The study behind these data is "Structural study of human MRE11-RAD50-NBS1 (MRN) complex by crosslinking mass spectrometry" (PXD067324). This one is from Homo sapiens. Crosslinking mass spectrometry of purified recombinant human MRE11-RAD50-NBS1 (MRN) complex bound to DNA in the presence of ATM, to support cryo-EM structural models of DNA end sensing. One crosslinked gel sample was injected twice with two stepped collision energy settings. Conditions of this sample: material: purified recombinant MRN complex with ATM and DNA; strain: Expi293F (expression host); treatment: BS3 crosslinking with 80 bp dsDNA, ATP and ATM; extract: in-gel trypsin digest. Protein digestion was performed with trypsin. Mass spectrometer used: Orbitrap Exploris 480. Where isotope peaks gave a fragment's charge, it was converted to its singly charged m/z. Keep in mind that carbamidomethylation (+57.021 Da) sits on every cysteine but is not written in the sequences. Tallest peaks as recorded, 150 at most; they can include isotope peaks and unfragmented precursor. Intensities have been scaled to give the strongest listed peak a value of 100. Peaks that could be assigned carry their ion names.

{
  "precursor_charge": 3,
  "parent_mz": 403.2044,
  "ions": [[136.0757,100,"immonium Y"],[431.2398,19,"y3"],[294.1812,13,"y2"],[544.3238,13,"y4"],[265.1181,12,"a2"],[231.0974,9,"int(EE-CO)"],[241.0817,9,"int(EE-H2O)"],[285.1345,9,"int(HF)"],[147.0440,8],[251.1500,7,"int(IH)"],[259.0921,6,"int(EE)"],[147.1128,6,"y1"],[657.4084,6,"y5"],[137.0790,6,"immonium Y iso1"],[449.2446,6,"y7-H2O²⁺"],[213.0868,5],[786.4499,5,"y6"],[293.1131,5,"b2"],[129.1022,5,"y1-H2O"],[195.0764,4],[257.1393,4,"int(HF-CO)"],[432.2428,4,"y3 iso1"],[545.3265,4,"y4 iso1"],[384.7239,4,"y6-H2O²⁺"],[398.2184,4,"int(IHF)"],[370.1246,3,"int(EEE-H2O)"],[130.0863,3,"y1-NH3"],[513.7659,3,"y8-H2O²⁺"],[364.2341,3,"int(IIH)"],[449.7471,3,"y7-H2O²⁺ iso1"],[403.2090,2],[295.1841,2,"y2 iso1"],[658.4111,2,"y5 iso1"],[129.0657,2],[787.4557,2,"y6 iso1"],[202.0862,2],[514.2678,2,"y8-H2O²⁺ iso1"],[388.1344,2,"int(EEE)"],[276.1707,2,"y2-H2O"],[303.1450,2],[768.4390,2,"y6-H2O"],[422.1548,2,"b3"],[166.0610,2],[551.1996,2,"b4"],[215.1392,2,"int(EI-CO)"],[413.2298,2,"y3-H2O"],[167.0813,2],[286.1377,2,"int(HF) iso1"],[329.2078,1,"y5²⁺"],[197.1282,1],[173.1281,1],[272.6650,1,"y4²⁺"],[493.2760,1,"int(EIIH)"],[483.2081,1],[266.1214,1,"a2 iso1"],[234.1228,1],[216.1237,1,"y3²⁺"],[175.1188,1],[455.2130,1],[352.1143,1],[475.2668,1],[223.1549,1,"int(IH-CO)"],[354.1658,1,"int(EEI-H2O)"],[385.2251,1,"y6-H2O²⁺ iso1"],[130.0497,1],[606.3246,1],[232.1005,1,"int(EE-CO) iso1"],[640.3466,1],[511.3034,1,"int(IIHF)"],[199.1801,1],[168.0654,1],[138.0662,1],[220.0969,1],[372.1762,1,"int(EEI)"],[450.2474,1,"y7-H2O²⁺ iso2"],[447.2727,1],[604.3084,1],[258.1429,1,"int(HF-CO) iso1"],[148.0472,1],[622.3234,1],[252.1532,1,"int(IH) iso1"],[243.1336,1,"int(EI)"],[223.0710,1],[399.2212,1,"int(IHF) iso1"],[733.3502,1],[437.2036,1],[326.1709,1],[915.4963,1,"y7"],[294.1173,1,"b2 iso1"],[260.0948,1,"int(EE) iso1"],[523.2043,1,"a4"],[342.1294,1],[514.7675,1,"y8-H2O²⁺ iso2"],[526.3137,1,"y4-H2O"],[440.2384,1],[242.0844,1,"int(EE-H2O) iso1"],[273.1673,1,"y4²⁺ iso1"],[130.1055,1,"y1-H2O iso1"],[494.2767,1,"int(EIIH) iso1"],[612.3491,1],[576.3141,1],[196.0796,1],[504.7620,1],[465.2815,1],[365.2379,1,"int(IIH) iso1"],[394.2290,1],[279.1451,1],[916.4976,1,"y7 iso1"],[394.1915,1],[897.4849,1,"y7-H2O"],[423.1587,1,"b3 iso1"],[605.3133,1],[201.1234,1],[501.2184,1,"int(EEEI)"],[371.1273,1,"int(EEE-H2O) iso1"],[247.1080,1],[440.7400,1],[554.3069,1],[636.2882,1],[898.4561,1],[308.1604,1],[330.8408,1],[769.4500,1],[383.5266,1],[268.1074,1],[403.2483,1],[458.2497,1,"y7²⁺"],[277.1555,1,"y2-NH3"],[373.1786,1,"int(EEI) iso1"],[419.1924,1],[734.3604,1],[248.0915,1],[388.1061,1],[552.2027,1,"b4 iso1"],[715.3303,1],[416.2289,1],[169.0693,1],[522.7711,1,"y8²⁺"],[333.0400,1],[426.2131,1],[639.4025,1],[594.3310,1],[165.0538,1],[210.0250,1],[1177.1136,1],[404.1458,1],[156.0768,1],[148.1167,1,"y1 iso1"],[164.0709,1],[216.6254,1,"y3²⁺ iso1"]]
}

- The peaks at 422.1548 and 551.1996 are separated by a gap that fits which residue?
  The observed gap, 129.0448, agrees with the residue mass of glutamate (E), 129.0426.

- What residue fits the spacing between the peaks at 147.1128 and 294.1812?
  The step is 147.0684; phenylalanine (F) has residue mass 147.0684 and matches it.

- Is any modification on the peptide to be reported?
  No, there is none to report.

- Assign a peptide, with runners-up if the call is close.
  - YEEEIIHFK | 0.99

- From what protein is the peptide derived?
  DNA repair protein RAD50 (RAD50, Q92878), residues 1081 to 1089.

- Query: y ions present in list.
  y1, y2, y3, y4, y5, y6, y7 and y8.